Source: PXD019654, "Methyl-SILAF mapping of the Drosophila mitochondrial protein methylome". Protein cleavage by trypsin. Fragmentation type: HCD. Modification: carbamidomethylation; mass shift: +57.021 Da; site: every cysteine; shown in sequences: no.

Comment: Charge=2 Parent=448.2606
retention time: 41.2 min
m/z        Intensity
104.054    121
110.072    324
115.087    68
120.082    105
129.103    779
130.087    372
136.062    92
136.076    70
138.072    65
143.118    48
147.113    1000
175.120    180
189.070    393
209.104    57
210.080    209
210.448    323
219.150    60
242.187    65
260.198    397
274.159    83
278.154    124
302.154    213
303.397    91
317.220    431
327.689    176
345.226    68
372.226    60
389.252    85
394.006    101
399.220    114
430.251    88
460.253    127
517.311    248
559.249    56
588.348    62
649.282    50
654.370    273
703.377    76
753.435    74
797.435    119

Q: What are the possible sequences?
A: {"AAVHQLTR": "confident"}

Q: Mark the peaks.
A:
  175.120 y1+
  389.252 y3+
  517.311 y4+
  654.370 y5+
  327.689 y5++
  753.435 y6+
  372.226 y3-NH3+
  115.087 a2+
  110.072 H immonium

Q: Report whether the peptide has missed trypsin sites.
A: No, none.